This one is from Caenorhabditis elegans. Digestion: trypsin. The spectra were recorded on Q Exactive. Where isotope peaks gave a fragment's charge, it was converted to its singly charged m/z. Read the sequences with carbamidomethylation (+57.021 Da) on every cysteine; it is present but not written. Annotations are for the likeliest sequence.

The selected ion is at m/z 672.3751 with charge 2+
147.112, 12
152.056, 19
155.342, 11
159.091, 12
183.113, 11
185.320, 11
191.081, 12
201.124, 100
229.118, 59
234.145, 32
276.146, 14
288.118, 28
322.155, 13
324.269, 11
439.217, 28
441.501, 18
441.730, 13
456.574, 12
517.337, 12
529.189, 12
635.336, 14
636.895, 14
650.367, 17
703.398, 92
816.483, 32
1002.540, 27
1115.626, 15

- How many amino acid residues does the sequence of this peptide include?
  The peptide has 13 residues.

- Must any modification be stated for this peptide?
  Nope.

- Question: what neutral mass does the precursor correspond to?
  Neutral mass = 2 × (m/z − 1.00728) = 1342.736 Da.

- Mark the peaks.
  147.112 is y1, 234.145 is y2, 517.337 is y5, 703.398 is y7, 816.483 is y8, 1002.540 is y10, 1115.626 is y11, 229.118 is b2, 439.217 is b4-H2O, 201.124 is a2

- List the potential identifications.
  EVLDALGEALVSK (firm, 99%)

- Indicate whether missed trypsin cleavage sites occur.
  No missed sites.

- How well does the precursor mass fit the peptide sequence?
  Against the calculated m/z of 672.3745, the error is +0.9 ppm.

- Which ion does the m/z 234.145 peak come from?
  The ion at m/z 234.145 is y2, corresponding to the last 2 residues (SK), charge 1+.

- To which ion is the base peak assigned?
  That peak, m/z 201.124, is a2: the first 2 residues (EV), charge 1+, minus CO.